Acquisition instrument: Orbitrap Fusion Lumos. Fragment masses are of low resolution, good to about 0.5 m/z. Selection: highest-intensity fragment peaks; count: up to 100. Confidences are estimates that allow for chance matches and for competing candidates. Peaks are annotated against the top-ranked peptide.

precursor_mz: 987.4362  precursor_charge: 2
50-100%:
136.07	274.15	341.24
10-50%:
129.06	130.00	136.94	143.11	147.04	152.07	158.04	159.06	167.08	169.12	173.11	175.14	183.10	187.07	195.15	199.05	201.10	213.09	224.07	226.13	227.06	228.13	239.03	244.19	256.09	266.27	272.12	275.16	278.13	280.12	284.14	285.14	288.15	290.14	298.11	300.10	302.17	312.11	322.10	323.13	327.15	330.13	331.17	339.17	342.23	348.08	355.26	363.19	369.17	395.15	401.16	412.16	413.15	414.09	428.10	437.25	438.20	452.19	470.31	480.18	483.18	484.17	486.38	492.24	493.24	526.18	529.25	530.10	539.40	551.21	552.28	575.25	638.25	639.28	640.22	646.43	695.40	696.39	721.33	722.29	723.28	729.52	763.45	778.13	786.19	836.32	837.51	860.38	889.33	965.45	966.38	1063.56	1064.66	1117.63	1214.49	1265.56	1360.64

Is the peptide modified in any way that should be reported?
Affirmative: phosphorylation on S1 and phosphorylation on T3.

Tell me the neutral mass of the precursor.
Neutral mass: 1972.858 Da; formula: (m/z − 1.00728) × 2.

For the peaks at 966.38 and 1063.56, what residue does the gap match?
That is a gap of 97.18, so it matches proline (P) (residue mass 97.05).

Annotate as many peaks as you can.
129.06: y1-H2O+ | 147.04: y1+ | 226.13: y2-H2O+ | 239.03: b2+ | 244.19: y2+ | 322.10: b3-H3PO4+ | 341.24: y3+ | 470.31: y4+ | 695.40: y6+ | 696.39: y6+ M+1 | 729.52: y14++ | 778.13: y15++ | 966.38: y9+ | 1063.56: y10+ | 1064.66: y10+ M+1 | 1360.64: y13+

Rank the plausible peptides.
1) S(ph)AT(ph)PPPAEPASLPQEPPK	confident

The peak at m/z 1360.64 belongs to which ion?
You are looking at y13+ at m/z 1360.64, which corresponds to the last 13 residues (PAEPASLPQEPPK), charge 1+.

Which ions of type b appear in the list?
b2.